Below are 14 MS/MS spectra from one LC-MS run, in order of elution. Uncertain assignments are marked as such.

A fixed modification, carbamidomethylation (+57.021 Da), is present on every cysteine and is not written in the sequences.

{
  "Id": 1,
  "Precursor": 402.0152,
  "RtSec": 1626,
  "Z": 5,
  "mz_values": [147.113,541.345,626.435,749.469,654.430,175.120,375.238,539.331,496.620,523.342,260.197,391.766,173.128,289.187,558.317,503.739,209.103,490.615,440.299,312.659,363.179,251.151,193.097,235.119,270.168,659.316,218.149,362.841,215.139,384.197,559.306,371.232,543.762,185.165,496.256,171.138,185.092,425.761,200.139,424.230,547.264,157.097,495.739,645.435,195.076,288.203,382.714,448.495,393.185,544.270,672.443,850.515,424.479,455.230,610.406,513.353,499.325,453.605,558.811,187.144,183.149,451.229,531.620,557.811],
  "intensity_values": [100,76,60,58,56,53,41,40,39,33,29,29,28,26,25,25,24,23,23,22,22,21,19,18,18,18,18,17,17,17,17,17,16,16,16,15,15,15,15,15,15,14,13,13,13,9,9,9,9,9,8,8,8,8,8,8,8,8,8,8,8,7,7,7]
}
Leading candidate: GASPHATAKN[Deamidated]GYTPLHIAAK - highly likely
Modified residues: deamidation on N10; Precursor error: +0.7 ppm
Peaks accounted for: y1+ = 147.113, y2-H2O+ = 200.139, y2+ = 218.149, y5++ = 270.168, y3+ = 289.187, y7++ = 375.238, y8++ = 425.761, y5+ = 539.331, y7+ = 749.469, y8+ = 850.515

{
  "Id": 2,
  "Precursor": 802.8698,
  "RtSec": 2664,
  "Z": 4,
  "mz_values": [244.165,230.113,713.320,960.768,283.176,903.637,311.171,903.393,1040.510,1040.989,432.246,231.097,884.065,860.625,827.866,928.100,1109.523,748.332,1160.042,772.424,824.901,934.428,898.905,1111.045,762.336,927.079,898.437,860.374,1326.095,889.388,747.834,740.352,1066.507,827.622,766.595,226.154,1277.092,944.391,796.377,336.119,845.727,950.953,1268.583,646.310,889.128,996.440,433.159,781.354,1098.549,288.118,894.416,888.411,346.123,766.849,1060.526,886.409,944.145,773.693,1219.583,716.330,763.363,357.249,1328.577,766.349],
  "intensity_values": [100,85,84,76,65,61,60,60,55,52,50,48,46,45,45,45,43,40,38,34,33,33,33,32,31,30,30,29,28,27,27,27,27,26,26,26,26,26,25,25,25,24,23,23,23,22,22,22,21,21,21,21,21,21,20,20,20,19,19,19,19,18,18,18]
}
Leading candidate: GATVTEDSETSTESFQKEATLGS[Phospho]PKDTSPK - highly likely
Modified residues: phosphorylation on S23; Precursor error: +4.9 ppm; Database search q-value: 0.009
Peaks accounted for: y2-H2O+ = 226.154, b3+ = 230.113, y2+ = 244.165, b4-H2O+ = 311.171, internal-TED = 346.123, y4+ = 432.246, internal-TEDS = 433.159, y7+ = 772.424, y21+++ = 773.693, y15-H2O++ = 824.901, y23+++ = 845.727, y24+++ = 884.065, y16-H2O++ = 898.437, y25+++ = 927.079, y17++ = 950.953, y26+++ = 960.768, y9+ = 996.440, y20-H3PO4++ = 1060.526, y10+ = 1109.523, y21-H3PO4++ = 1111.045, y21++ = 1160.042

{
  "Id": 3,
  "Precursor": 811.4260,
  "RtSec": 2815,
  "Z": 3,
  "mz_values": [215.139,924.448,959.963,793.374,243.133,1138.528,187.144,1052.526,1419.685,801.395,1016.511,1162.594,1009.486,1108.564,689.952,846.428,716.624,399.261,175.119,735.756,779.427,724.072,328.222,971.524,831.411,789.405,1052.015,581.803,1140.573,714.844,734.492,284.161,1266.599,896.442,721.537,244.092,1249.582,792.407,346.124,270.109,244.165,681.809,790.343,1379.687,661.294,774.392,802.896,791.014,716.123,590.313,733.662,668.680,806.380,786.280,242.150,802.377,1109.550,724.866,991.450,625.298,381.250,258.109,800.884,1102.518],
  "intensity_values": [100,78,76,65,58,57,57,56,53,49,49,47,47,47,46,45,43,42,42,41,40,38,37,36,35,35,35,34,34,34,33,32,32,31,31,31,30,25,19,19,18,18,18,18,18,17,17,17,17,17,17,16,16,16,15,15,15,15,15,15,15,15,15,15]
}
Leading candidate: TILALAGEGGKPCPPSQALQEHR picked at isotope +2 - almost certain
Modified residues: only the fixed ones; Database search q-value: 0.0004
Peaks accounted for: y1+ = 175.119, a2+ = 187.144, b2+ = 215.139, internal-LAG = 242.150, internal-GEG = 244.092, internal-AGE = 258.109, b3+ = 328.222, b4-H2O+ = 381.250, b4+ = 399.261, y10++ = 581.803, y13++ = 774.392, y14++ = 802.896, y15++ = 831.411, y17++ = 924.448, y18++ = 959.963, y19++ = 1016.511, y20++ = 1052.015, y20++ M+1 = 1052.526, y21++ = 1108.564, y10+ = 1162.594, y12+ = 1419.685

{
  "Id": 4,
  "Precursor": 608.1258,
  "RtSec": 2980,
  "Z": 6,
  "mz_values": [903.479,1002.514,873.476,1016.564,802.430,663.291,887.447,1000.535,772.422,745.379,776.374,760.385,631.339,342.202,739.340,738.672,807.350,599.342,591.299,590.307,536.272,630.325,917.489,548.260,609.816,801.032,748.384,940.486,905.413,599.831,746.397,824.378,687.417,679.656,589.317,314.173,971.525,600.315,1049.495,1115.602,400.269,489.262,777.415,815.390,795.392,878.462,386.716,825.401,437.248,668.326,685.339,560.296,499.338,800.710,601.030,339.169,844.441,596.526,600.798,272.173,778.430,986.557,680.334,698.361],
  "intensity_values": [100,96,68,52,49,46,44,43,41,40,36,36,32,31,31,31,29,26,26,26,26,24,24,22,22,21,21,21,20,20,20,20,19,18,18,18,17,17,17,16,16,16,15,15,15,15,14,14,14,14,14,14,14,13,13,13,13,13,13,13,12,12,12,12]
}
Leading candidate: EVQKYPNAELAWCQEEHKNQGYYDYVKPR picked at isotope +1 - more likely than not
Peaks accounted for: y2+ = 272.173, y7+++ = 314.173, b3-H2O+ = 339.169, y3+ = 400.269, y4+ = 499.338, b5-H2O+ = 630.325, y16+++ = 685.339, y17+++ = 738.672, b6+ = 745.379, y6-NH3+ = 760.385, y6+ = 777.415, y18+++ = 800.710, y19+++ = 824.378, y13-H2O++ = 825.401, y7+ = 940.486

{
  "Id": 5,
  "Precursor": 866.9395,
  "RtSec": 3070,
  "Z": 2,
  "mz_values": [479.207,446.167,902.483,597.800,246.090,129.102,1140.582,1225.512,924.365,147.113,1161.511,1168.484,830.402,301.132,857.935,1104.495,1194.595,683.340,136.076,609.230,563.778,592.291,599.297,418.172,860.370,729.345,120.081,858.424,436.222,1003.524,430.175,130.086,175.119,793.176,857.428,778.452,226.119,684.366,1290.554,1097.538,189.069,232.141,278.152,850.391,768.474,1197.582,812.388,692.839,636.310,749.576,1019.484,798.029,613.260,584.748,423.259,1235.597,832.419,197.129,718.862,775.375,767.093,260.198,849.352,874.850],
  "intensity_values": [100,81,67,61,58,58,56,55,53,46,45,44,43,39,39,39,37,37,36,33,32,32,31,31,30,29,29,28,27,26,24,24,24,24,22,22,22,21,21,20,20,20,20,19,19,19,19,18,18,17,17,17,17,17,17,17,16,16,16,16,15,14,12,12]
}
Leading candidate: TEFTLRGFSSAKEMK picked at isotope +1 - about even
Peaks accounted for: imm F = 120.081, y1-H2O+ = 129.102, y1-NH3+ = 130.086, y1+ = 147.113, y2+ = 278.152, b4+ = 479.207, b10++ = 563.778, b5+ = 592.291, b11++ = 599.297, b13-H2O++ = 718.862, p-H2O++ = 857.428, p-NH3++ = 857.935, y10+ = 1140.582, b11+ = 1197.582

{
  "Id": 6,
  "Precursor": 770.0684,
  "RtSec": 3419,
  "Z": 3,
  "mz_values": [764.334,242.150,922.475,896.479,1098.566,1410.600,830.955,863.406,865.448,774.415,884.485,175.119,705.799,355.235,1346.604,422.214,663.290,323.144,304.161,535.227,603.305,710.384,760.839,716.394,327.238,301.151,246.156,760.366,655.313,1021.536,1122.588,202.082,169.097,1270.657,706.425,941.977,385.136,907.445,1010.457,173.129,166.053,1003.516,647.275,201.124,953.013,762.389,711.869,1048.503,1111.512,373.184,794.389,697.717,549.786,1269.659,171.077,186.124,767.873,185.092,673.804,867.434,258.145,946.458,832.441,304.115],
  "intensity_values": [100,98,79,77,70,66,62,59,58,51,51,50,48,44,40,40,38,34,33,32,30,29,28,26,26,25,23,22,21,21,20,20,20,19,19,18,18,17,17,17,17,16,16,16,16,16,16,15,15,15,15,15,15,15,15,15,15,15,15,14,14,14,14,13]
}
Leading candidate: EGDTLMLQCLVTGHPRPQVR picked at isotope +1 - highly likely
Modified residues: only the fixed ones; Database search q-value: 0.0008
Peaks accounted for: y1+ = 175.119, b4-H2O+ = 385.136, b6+ = 647.275, y12++ = 710.384, b7+ = 760.366, y13++ = 774.415, y14++ = 830.955, y15++ = 896.479, y16++ = 953.013

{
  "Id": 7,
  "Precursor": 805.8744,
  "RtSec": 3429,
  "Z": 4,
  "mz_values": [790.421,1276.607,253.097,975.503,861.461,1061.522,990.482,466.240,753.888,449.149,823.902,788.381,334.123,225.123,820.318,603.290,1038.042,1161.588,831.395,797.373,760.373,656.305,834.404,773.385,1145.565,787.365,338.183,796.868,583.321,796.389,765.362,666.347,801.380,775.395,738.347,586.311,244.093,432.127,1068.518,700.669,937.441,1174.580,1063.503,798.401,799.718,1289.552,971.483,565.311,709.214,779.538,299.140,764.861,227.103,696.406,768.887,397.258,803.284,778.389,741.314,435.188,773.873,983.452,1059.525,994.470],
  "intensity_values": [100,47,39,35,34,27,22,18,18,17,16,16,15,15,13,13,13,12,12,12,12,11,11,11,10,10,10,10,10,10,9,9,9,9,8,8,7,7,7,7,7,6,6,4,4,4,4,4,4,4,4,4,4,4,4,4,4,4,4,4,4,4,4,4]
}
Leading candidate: YYQHLYSIHLAEQPEDCTM[Oxidation]QLADHIK picked at isotope +1 - about even / YYQHLYSIHLAEQPEDCTM[Oxidation]Q[Deamidated]LADHIK - less likely / YYQHLYSIHLAEQ[Deamidated]PEDCTM[Oxidation]QLADHIK - less likely
Peaks accounted for (best match): a2+ = 299.140, y3+ = 397.258, y5-H2O+ = 565.311, y5+ = 583.321, b9++ = 603.290, y6+ = 696.406, y25++++ = 764.861, y13++ = 787.365, p-NH3++++ = 801.380, b13++ = 823.902, y8+ = 971.483, b16++ = 994.470, b8+ = 1068.518

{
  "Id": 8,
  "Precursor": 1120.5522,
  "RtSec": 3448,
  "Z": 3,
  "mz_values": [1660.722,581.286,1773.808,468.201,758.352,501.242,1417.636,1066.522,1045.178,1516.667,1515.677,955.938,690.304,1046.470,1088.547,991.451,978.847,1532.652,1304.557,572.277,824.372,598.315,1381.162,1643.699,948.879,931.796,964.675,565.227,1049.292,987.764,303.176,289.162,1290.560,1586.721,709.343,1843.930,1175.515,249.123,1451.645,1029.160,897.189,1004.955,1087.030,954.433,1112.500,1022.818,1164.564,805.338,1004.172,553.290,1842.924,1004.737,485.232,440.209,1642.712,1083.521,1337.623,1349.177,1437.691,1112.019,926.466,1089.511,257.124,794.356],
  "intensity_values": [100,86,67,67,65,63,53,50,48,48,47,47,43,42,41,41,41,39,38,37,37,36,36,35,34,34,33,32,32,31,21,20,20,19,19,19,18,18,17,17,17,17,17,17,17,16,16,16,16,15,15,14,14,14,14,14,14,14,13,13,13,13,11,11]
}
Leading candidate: VEQQLSDLDTSVQKTVAPQGQDM[Oxidation]ASIAPDNR picked at isotope +2 - about even / VEQQLSDLDTSVQ[Deamidated]KTVAPQGQDM[Oxidation]ASIAPDNR picked at isotope +1 - about even
Peaks accounted for (best match): y2+ = 289.162, b4-NH3+ = 468.201, b4+ = 485.232, y4+ = 501.242, y5+ = 572.277, b5-NH3+ = 581.286, b5+ = 598.315, y14++ = 758.352, y9-CH4SO+ = 926.466, b10-NH3+ = 1112.500, y12+ = 1290.560, y14+ = 1515.677, y15+ = 1586.721, b17+ = 1842.924, b17+ M+1 = 1843.930

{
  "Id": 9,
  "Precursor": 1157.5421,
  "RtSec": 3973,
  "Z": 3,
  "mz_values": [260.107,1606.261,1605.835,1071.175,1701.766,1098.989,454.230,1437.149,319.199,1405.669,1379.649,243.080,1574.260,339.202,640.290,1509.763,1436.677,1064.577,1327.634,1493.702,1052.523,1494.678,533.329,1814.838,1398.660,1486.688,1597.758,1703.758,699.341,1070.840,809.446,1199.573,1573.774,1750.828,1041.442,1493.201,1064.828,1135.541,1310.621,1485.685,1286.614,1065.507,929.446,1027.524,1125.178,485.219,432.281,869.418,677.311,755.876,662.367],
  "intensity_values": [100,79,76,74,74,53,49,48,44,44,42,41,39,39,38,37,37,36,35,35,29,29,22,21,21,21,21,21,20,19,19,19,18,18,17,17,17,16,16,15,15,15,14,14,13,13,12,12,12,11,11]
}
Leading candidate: VCPQIDADNATDN[Deamidated]KIISESAQM[Oxidation]NEFETLTAK - about even / VCPQIDADN[Deamidated]ATDNKIISESAQM[Oxidation]NEFETLTAK - about even
Peaks accounted for (best match): b2+ = 260.107, y3+ = 319.199, internal-PQI = 339.202, y4+ = 432.281, internal-PQID = 454.230, b4+ = 485.219, y5+ = 533.329, internal-PQIDAD = 640.290, y6+ = 662.367, y7+ = 809.446, y9+ = 1052.523, y29+++ = 1071.175, y10+ = 1199.573, y23++ = 1286.614, y11+ = 1327.634, y25++ = 1379.649, y12+ = 1398.660, y26++ = 1437.149, y13+ = 1485.685, y13+ M+1 = 1486.688, y27++ = 1493.702, y29-CH4SO++ = 1574.260, y29-NH3++ = 1597.758, y29++ = 1606.261, y15+ = 1701.766, y16+ = 1814.838

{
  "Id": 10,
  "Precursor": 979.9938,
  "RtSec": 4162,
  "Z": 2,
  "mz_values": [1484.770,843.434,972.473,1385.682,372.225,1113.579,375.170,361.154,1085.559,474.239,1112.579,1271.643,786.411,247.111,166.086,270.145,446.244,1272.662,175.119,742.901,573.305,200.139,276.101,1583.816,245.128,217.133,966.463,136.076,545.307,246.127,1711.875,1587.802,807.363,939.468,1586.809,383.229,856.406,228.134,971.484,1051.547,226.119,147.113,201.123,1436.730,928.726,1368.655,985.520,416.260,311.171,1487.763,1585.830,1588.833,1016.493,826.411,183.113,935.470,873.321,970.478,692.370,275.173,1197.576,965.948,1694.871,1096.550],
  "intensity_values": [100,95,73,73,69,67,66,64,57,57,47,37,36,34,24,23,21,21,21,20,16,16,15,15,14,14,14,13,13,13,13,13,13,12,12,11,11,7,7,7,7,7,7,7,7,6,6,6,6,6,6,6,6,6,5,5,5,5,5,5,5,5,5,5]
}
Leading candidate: VM[Oxidation]QVVNWLEGPGSEQLR picked at isotope +1 - almost certain
Modified residues: oxidation on M2; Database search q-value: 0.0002
Peaks accounted for: y1+ = 175.119, b2-CH4SO+ = 183.113, internal-QV-CO = 200.139, internal-QV = 228.134, b2+ = 247.111, internal-M[Oxidation]Q = 276.101, b3-CH4SO+ = 311.171, b3+ = 375.170, y3+ = 416.260, a4+ = 446.244, b4+ = 474.239, y4+ = 545.307, b5+ = 573.305, y7+ = 786.411, y8-NH3+ = 826.411, y8+ = 843.434, b7-NH3+ = 856.406, y9+ = 972.473, y10+ = 1085.559, y11+ = 1271.643, y12-NH3+ = 1368.655, y12+ = 1385.682, y14+ = 1583.816, y15+ = 1711.875

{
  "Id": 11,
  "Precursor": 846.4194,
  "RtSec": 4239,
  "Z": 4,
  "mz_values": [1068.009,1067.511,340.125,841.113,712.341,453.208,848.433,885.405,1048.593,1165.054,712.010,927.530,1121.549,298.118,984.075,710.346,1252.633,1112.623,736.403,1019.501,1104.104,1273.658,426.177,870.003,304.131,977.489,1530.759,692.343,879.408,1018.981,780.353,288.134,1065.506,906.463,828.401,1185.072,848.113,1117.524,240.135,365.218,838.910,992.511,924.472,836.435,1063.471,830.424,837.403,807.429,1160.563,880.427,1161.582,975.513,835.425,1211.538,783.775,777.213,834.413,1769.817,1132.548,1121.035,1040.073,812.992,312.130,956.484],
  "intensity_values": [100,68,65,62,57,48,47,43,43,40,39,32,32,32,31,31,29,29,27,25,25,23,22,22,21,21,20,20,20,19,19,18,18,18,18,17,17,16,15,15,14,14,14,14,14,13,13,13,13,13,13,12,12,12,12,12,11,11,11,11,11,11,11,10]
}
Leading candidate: S[Formyl]SHLPTEVIEKPPAVPVSFEFSDAKDENER - less likely / SS[Formyl]HLPTEVIEKPPAVPVSFEFSDAKDENER - less likely
Peaks accounted for (best match): a3+ = 312.130, b3+ = 340.125, internal-PPAV = 365.218, b4+ = 453.208, y19+++ = 712.010, y19+++ M+1 = 712.341, b7+ = 780.353, b15++ = 807.429, y22+++ = 835.425, b8+ = 879.408, y15++ = 885.405, y26+++ = 977.489, b9+ = 992.511, y18++ = 1018.981, y9+ = 1063.471, y19++ = 1067.511, y19++ M+1 = 1068.009, b10+ = 1121.549, y22++ = 1252.633, y15+ = 1769.817

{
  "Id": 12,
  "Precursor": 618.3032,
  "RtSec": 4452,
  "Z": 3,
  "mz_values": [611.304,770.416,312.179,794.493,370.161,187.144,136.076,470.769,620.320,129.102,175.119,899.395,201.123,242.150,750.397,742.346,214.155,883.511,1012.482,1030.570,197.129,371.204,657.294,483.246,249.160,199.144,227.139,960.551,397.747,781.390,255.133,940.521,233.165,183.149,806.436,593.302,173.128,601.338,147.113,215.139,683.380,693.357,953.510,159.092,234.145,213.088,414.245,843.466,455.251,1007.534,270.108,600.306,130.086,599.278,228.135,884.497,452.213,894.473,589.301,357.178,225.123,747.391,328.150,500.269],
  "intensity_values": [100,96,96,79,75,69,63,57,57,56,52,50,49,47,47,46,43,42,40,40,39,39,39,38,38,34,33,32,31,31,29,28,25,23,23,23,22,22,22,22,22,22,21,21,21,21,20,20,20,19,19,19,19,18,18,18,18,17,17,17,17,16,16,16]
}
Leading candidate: [Delta:H(2)C(2)]-IDDLQMVLNQTEDHR - highly likely
Modified residues: an acetaldehyde adduct on the N-terminus; Precursor error: +5.0 ppm; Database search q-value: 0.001
Peaks accounted for: y1+ = 175.119, a2+ = 227.139, b2+ = 255.133, y2+ = 312.179, internal-DLQ = 357.178, b3+ = 370.161, a4+ = 455.251, b4+ = 483.246, b5+ = 611.304, y5+ = 657.294, b6+ = 742.346, y7+ = 899.395, y8+ = 1012.482

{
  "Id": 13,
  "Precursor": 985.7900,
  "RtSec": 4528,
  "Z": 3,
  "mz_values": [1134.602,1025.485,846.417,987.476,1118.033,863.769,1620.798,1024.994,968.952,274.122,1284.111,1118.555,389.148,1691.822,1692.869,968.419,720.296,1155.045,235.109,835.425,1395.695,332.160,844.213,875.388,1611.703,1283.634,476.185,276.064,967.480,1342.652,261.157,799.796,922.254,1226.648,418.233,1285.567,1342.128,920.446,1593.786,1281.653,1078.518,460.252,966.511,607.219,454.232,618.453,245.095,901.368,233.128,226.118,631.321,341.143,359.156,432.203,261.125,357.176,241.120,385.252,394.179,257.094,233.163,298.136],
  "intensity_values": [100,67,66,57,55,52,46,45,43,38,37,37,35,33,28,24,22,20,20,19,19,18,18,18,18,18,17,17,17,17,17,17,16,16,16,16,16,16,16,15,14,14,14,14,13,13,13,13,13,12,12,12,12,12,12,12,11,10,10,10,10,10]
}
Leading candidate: ICDPYAWLEDPDSEQTKAFVEAQNK picked at isotope +1 - highly likely
Modified residues: only the fixed ones; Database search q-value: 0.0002
Peaks accounted for: y2+ = 261.157, b2+ = 274.122, internal-PYA = 332.160, internal-EQT-H2O = 341.143, internal-EQT = 359.156, b3+ = 389.148, y4+ = 460.252, internal-PYAWL = 631.321, b6+ = 720.296, y7+ = 835.425, y15++ = 846.417, y18++ = 1024.994, y19++ = 1118.033, y15+ = 1691.822

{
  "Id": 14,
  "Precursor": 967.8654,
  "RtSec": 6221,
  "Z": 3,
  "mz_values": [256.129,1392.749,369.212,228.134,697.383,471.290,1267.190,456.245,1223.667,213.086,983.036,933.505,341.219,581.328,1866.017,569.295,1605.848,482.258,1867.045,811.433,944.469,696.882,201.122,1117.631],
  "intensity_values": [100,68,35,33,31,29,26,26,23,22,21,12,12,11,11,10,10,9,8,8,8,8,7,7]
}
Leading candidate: [Formyl]-NLISPDLGVVFLNVPENLKNPEPNIK - about even
Peaks accounted for: internal-IS = 201.122, internal-PD = 213.086, a2+ = 228.134, b2+ = 256.129, a3+ = 341.219, b3+ = 369.212, b4+ = 456.245, y4+ = 471.290, internal-PDLGV = 482.258, internal-PDLGVV = 581.328, y12++ = 696.882, y6+ = 697.383, y7+ = 811.433, y16++ = 933.505, y17++ = 983.036, y20++ = 1117.631, y22++ = 1223.667, y23++ = 1267.190, y12+ = 1392.749, y14+ = 1605.848, y16+ = 1866.017

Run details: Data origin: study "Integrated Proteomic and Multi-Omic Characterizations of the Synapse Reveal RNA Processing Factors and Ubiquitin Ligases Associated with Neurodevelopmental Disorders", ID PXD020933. Species in the dataset: Homo sapiens and Mus musculus. Sample conditions: strain: hiPSC-derived induced neurons; material: induced neurons; time: 3 weeks; extract: postsynaptic density fraction. Protease used: trypsin. Precursors were fragmented using HCD; instrument: Q Exactive.